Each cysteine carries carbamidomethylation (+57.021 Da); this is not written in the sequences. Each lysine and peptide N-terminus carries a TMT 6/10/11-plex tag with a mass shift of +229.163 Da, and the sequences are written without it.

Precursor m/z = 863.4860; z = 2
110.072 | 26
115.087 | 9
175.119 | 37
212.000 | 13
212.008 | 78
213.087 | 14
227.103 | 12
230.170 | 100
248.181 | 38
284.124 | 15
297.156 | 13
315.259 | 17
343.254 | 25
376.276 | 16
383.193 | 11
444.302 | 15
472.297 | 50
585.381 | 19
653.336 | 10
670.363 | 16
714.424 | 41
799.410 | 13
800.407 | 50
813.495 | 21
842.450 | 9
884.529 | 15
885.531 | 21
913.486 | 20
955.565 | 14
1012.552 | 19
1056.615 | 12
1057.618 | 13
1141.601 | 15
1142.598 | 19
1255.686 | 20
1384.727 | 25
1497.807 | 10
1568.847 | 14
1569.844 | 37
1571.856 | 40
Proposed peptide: LELEVAATPAQQAR (prob. 0.99)
Modified residues: only the fixed ones
Formula: C72[13C]4H129N20[15N]O24
Precursor error: -2.9 ppm
Protein match: DUF192 domain-containing protein (Synpcc7942_1405, Q31ND4)
Organism: Synechococcus elongatus
Order not fixed by the main ion series: P9-A13
Explained peaks:
| m/z | ion |
|---|---|
| 175.12 | y1 |
| 230.17 | cleaved tag |
| 297.16 | int. PAQ |
| 315.26 | a1 |
| 343.25 | b1 |
| 444.30 | a2 |
| 472.30 | b2 |
| 585.38 | b3 |
| 653.34 | y6-NH3 |
| 670.36 | y6 |
| 714.42 | b4 |
| 813.50 | b5 |
| 842.45 | y8 |
| 884.53 | b6 |
| 913.49 | y9 |
| 955.57 | b7 |
| 1012.55 | y10 |
| 1056.62 | b8 |
| 1057.62 | b8 iso1 |
| 1141.60 | y11 |
| 1142.60 | y11 iso1 |

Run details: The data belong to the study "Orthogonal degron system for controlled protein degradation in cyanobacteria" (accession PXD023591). Sample origin: Synechococcus elongatus PCC 7942 = FACHB-805. The sample: strain: PCC 7942; method: TMT labelling, nanoLC-MS/MS Q Exactive HF-X, HCD DDA; mixed conditions: uninduced, 2 h induced, 4 h induced degron system (3 replicates each). The peptides come from proteins digested with trypsin.